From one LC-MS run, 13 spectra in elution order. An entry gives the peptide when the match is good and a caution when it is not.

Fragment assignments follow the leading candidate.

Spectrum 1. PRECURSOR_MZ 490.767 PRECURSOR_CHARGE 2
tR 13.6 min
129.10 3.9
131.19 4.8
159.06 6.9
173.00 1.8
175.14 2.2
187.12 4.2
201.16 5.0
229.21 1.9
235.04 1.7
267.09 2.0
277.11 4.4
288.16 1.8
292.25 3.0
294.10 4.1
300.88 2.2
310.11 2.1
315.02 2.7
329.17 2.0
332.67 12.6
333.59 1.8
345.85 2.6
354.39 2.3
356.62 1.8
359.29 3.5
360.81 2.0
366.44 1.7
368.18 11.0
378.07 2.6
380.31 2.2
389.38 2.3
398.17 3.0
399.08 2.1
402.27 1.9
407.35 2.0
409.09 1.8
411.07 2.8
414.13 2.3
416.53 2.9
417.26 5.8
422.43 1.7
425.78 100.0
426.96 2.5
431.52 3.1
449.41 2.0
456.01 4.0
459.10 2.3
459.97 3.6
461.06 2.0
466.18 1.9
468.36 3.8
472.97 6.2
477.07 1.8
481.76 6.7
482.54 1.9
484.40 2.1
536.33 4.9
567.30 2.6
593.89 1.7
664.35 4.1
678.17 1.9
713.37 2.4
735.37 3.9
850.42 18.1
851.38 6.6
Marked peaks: -
Peptide: unknown

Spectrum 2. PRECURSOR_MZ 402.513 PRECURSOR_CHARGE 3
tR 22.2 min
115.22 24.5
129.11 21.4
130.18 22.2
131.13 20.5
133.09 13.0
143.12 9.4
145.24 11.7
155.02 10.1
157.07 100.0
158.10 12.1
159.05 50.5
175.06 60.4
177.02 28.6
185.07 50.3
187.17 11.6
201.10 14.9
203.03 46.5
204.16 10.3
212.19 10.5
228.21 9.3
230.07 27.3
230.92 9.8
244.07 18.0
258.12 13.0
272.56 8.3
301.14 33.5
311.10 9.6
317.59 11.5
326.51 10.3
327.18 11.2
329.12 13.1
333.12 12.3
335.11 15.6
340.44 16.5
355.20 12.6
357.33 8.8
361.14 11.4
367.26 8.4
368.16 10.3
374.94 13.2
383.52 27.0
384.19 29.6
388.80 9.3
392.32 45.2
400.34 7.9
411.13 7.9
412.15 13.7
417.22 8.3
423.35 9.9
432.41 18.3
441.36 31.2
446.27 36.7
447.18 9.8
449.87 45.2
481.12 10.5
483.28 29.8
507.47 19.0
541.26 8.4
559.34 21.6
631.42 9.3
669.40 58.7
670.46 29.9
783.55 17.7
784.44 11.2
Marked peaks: -
Peptide: none found

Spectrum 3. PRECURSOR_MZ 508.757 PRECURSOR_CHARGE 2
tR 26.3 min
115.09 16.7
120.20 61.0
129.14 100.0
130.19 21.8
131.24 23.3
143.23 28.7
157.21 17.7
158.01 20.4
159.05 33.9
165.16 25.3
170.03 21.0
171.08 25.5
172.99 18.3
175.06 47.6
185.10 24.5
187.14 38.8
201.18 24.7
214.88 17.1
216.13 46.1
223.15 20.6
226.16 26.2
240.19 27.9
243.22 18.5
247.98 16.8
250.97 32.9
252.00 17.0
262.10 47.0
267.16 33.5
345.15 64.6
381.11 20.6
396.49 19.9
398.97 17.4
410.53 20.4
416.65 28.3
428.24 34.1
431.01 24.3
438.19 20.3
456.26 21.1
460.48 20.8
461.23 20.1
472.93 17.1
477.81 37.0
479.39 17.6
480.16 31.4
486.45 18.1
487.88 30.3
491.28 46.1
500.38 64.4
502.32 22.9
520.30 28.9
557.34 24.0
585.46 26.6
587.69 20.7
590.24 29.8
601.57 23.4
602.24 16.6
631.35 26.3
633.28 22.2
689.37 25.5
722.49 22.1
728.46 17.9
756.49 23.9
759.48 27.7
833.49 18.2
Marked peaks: -
Peptide: unassigned

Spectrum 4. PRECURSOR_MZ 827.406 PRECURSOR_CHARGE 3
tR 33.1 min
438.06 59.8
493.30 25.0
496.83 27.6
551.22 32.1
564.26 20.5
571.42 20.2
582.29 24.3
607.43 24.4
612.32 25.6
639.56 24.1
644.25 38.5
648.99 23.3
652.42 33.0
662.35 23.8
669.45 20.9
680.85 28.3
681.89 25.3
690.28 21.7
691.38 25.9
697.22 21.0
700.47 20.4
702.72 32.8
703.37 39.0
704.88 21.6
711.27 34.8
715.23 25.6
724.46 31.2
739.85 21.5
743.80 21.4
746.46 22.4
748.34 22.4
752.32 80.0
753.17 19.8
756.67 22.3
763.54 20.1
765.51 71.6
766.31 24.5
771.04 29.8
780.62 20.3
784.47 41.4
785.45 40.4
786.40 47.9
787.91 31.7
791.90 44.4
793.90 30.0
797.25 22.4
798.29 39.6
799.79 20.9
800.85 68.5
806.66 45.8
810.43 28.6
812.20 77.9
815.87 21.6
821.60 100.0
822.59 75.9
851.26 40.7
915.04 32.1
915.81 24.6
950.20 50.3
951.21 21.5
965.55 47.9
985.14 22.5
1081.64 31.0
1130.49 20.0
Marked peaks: -
Peptide: unknown

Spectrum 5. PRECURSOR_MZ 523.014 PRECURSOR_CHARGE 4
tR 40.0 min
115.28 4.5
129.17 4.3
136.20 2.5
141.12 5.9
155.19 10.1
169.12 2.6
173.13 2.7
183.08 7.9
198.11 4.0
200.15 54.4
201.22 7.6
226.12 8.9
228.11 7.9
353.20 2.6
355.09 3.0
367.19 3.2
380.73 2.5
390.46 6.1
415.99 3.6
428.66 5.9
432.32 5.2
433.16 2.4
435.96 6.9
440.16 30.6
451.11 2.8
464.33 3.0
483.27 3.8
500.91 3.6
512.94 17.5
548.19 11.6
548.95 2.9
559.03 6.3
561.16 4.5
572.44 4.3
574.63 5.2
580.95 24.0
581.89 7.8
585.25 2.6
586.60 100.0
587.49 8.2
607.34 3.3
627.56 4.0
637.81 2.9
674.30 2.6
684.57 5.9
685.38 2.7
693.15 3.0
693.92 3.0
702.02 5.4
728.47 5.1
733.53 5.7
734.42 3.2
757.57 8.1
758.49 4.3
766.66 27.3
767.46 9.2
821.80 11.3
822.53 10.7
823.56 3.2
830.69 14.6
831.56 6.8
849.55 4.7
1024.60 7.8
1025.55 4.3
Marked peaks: -
Peptide: no confident match

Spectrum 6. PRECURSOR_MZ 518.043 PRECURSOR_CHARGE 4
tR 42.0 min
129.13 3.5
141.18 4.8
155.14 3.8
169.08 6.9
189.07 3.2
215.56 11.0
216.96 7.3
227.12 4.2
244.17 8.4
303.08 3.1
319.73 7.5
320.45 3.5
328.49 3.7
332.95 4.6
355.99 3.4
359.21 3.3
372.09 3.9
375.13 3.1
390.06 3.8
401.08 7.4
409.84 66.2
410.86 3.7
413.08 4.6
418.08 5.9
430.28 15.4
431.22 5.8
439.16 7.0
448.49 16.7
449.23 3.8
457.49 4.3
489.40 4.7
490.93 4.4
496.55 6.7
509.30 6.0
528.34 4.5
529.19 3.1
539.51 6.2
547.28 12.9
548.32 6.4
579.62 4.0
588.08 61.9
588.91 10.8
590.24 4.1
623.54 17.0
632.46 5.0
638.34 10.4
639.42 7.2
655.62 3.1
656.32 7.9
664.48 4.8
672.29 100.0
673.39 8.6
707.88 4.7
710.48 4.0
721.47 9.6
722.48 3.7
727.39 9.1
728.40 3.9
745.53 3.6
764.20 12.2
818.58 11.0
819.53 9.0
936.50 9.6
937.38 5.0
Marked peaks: -
Peptide: unknown

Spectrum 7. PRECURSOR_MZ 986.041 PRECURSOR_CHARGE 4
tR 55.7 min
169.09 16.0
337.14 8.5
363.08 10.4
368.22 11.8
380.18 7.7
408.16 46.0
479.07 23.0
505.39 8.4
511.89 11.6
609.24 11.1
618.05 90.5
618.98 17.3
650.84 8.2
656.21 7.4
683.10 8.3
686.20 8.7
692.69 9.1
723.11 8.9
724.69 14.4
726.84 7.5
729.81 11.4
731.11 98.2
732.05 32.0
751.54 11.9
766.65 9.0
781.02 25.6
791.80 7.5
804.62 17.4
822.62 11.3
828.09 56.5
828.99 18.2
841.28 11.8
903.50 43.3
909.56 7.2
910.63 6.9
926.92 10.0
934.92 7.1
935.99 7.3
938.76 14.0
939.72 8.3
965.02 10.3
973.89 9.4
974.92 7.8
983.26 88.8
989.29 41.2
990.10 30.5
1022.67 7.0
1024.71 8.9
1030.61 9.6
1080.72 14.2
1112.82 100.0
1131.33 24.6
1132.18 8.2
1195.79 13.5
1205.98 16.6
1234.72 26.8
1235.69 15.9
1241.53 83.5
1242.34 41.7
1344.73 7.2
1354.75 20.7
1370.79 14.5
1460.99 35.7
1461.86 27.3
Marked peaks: -
Peptide: no peptide assigned

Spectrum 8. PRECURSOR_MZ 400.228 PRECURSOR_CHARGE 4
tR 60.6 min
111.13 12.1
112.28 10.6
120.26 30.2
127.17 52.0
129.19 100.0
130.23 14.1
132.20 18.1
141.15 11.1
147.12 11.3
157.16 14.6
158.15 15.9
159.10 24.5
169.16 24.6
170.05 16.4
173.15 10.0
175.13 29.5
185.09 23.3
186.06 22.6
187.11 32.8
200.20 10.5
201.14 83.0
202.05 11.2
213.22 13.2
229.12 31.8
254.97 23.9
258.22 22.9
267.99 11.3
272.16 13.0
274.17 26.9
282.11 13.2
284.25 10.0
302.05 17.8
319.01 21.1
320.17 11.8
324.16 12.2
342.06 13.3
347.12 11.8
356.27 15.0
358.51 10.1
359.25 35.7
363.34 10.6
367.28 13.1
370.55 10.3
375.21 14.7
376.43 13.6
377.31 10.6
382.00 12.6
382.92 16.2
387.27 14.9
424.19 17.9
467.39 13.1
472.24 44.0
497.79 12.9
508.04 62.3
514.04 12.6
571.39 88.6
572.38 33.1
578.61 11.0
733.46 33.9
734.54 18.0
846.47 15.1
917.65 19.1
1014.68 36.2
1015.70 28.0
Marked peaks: -
Peptide: no reliable match

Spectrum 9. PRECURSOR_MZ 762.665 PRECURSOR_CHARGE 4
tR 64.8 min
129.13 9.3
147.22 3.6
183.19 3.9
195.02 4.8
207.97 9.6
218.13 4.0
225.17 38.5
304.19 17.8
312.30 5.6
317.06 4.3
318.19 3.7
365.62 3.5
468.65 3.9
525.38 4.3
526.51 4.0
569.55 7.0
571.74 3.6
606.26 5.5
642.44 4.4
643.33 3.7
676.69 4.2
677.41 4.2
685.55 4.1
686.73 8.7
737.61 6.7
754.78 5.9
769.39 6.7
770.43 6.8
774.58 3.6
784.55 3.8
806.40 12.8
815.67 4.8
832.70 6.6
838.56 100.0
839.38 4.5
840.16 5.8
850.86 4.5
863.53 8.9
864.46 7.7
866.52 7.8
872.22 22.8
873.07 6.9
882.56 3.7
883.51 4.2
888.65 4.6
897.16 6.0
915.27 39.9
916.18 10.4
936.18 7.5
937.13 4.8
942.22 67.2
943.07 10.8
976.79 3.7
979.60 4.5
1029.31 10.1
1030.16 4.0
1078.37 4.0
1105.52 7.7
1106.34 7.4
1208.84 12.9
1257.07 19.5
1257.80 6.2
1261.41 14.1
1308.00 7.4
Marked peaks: 304.19 is y2 +ER, 774.58 is y14²⁺, 866.52 is y16²⁺ +IA, 915.27 is y17²⁺ +P, 1078.37 is y20²⁺ +VVK, 1257.07 is y23²⁺ +PPY, 838.56 is y23³⁺, 872.22 is y24³⁺ +T, 942.22 is y26³⁺ +PL, 225.17 is b2 +SH, 218.13 is b4²⁺ +PL, 815.67 is b15²⁺, 769.39 is y6-H2O, 770.43 is y6-NH3, 882.56 is y7-H2O, 883.51 is y7-NH3
Peptide: SHPLTPPYVVKPIAEGSSMGVIIVRDER - very likely, 90%

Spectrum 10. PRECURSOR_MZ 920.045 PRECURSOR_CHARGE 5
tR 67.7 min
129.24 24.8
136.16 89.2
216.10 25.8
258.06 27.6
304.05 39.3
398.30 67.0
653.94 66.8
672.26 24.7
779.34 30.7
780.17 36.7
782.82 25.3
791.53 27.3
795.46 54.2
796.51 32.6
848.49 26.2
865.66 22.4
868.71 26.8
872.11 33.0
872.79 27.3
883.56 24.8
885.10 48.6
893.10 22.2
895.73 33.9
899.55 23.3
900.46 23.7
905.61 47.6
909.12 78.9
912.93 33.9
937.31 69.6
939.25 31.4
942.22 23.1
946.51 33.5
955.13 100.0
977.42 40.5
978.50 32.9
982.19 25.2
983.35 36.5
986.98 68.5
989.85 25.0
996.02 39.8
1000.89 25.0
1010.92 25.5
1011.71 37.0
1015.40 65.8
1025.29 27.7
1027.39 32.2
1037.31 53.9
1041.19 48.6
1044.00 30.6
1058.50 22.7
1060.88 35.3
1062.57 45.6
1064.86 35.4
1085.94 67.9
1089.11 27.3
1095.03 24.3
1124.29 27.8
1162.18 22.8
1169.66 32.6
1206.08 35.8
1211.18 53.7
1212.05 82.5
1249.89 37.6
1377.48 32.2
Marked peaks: -
Peptide: unidentified

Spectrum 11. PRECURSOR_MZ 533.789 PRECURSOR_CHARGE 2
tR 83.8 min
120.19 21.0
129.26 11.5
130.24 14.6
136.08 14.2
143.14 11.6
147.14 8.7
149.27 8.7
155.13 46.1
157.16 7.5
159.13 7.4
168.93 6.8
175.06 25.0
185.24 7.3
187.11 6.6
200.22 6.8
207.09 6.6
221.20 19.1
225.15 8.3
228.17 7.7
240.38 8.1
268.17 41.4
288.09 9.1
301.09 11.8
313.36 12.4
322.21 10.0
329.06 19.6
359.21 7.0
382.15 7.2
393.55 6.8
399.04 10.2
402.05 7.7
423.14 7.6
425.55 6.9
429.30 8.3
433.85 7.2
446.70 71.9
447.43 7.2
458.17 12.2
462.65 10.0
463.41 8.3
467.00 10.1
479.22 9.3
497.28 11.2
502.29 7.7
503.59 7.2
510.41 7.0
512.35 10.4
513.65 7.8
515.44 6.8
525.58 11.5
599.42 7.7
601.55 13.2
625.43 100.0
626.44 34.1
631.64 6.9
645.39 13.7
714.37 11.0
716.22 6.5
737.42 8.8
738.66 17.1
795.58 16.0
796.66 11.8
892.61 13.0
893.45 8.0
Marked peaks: -
Peptide: not identified

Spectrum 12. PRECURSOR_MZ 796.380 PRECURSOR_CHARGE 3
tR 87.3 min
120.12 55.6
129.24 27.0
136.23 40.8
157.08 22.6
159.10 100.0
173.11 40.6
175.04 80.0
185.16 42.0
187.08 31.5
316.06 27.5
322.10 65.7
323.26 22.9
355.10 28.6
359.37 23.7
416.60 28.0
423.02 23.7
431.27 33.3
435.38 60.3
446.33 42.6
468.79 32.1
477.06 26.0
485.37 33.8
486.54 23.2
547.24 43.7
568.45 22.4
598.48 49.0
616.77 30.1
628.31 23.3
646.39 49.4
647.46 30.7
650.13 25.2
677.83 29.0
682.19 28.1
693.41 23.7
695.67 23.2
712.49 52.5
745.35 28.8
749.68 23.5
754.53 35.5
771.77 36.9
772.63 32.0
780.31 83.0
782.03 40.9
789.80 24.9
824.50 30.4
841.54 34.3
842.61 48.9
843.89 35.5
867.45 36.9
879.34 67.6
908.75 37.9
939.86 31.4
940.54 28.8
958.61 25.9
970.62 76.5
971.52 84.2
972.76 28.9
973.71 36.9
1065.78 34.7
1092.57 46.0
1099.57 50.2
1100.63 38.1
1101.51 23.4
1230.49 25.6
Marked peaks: 175.04 is y1 +R, 322.10 is y2 +F, 435.38 is y3 +L, 598.48 is y4 +Y, 712.49 is y5 +N, 841.54 is y6 +E, 970.62 is y7 +E, 1099.57 is y8 +E, 1230.49 is y9 +M, 646.39 is b6, 842.61 is b8 +PV, 971.52 is b9 +E, 157.08 is y1-H2O, 628.31 is b6-H2O, 173.11 is a2, 120.12 is imm(F), 136.23 is imm(Y), 159.10 is imm(W), 1100.63 is y8 isotope
Peptide: SIKTDTPVEWMEEENYLFR - near certain, 99%

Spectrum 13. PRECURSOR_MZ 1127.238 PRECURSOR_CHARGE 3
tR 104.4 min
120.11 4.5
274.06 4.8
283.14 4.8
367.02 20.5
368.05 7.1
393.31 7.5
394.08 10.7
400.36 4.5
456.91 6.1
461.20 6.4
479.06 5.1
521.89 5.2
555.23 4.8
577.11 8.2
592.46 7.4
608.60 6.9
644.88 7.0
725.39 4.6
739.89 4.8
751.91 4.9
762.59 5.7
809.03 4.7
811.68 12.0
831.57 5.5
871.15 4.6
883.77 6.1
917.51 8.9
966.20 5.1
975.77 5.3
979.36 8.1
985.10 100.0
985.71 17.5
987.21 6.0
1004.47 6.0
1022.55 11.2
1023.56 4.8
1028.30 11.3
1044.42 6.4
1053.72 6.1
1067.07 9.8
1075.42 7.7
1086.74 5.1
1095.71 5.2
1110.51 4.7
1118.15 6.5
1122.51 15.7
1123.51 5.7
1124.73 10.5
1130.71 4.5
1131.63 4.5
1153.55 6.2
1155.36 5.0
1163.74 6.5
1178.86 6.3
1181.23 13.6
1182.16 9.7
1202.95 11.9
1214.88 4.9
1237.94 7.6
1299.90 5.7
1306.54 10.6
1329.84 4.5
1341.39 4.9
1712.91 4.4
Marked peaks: -
Peptide: unknown

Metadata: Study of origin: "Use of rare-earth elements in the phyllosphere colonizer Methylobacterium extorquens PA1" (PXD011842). The analysed material came from Methylorubrum extorquens PA1. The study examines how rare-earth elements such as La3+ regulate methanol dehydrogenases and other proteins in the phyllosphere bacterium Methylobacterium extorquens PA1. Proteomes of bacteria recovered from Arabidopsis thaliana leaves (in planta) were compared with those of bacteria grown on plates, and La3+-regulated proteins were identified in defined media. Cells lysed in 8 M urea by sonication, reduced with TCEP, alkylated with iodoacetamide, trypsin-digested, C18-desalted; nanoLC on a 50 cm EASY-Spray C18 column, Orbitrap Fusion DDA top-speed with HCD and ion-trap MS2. Recorded for this sample: strain: PA1; material: bacterial cells. Enzymatic digestion was performed using trypsin. Precursors were fragmented using HCD; instrument: Orbitrap Fusion. Expect fragment mass errors of up to 0.5 m/z.